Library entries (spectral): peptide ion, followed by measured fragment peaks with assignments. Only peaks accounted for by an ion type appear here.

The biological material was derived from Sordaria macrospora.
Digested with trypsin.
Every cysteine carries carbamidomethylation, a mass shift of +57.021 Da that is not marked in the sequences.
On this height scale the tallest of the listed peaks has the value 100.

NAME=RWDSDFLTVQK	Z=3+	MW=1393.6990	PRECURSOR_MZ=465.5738
> 101.069=6 <Imm-Q>
> 120.081=50 <Imm-F>
> 129.102=5 <y1-H2O+>
> 130.086=3 <y1-NH3+>
> 147.113=5 <y1+>
> 173.128=11 <int(TV-CO)>
> 183.113=2 <int(TV-H2O)>
> 201.123=9 <int(TV)>
> 215.138=2 <int(LT)>
> 228.133=4 <int(VQ)>
> 257.160=10 <y2-H2O+>
> 258.144=18 <y2-NH3+>
> 275.171=13 <y2+>
> 329.184=3 <int(TVQ)>
> 343.188=1 <b2+>
> 374.239=10 <y3+>
> 458.211=13 <b3+>
> 475.286=40 <y4+>
> 527.233=6 <b4-H2O+>
> 545.244=8 <b4+>
> 570.361=4 <y5-H2O+>
> 588.374=15 <y5+>
> 642.257=2 <b5-H2O+>
> 643.247=4 <b5-NH3+>
> 660.272=100 <b5+>
> 717.423=2 <y6-H2O+>
> 735.438=4 <y6+>
> 779.346=6 <a6+>
> 789.329=3 <b6-H2O+>
> 807.341=41 <b6+>
> 920.418=4 <b7+>
> 1003.465=1 <b8-H2O+>
Est. probability: 0.99

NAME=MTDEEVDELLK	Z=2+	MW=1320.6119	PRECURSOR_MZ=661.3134
> 102.055=3 <Imm-E>
> 104.053=100 <Imm-M>
> 129.103=11 <y1-H2O+>
> 130.086=10 <y1-NH3+>
> 147.113=17 <y1+>
> 189.087=4 <int(TD-CO)>
> 205.100=82 <a2+>
> 215.085=11 <b2-H2O+>
> 217.082=27 <int(TD)>
> 233.095=44 <b2+>
> 242.186=3 <y2-H2O+>
> 245.076=30 <int(DE)>
> 260.196=25 <y2+>
> 330.112=10 <b3-H2O+>
> 344.143=5 <int(EVD)>
> 346.125=11 <int(TDE)>
> 348.124=12 <b3+>
> 356.106=3 <int(DEE-H2O)>
> 358.160=13 <int(EEV)>
> 373.280=16 <y3+>
> 374.119=17 <int(DEE)>
> 457.228=4 <int(VDEL)>
> 473.186=10 <int(DEEV)>
> 475.167=13 <int(TDEE)>
> 477.164=4 <b4+>
> 484.312=3 <y4-H2O+>
> 502.322=27 <y4+>
> 617.351=41 <y5+>
> 716.421=53 <y6+>
> 827.450=6 <y7-H2O+>
> 845.464=54 <y7+>
> 974.507=49 <y8+>
> 1071.513=4 <y9-H2O+>
> 1089.529=92 <y9+>
> 1172.580=8 <y10-H2O+>
> 1190.577=53 <y10+>
Est. probability: 0.99

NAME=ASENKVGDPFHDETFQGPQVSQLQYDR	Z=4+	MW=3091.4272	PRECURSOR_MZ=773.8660
> 216.098=6 <int(SQ)>
> 226.118=17 <int(PQ)>
> 270.108=3 <b3-H2O+>
> 283.139=11 <int(QGP)>
> 290.146=5 <y2+>
> 453.208=18 <y3+>
> 530.257=2 <b5+>
> 564.237=3 <y4-NH3+>
> 581.267=31 <y4+>
> 629.325=7 <b6+>
> 694.351=36 <y5+>
> 764.331=3 <b14++>
> 801.375=24 <b8+>
> 805.388=6 <y6-NH3+>
> 822.409=24 <y6+>
> 837.873=5 <b15++>
> 909.440=100 <y7+>
> 946.950=2 <y16-H2O++>
> 991.484=2 <y8-NH3+>
> 1008.504=38 <y8+>
> 1034.453=3 <b19-NH3++>
> 1119.531=7 <y9-NH3+>
> 1136.569=6 <y9+>
> 1273.577=2 <y22-NH3++>
> 1509.650=7 <b14-H2O+>
> 1802.798=23 <b16+>
> 1842.781=12 <b17-NH3+>
> 1859.814=34 <b17+>
> 2084.915=11 <b19+>
Est. probability: 0.99

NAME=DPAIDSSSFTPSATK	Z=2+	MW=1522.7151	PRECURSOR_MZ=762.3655
> 129.102=4 <y1-H2O+>
> 141.102=1 <int(PA-CO)>
> 147.113=2 <y1+>
> 157.134=4 <int(AI-CO)>
> 169.097=6 <int(PA)>
> 185.092=15 <a2+>
> 185.128=2 <int(AI)>
> 213.087=29 <b2+>
> 248.160=4 <y2+>
> 256.130=6 <a3+>
> 266.114=11 <b3-H2O+>
> 282.181=1 <int(PAI)>
> 284.124=100 <b3+>
> 319.196=3 <y3+>
> 357.177=4 <int(TPSA)>
> 369.213=10 <a4+>
> 397.209=17 <b4+>
> 406.229=1 <y4+>
> 485.273=4 <y5-H2O+>
> 503.282=49 <y5+>
> 512.237=8 <b5+>
> 581.252=1 <b6-H2O+>
> 599.264=3 <b6+>
> 604.329=13 <y6+>
> 668.281=1 <b7-H2O+>
> 751.400=6 <y7+>
> 838.432=13 <y8+>
> 907.449=1 <y9-H2O+>
> 925.460=14 <y9+>
> 994.473=2 <y10-H2O+>
> 1012.496=23 <y10+>
> 1109.508=10 <y11-H2O+>
> 1127.528=83 <y11+>
> 1240.603=24 <y12+>
> 1311.645=10 <y13+>
Est. probability: 0.99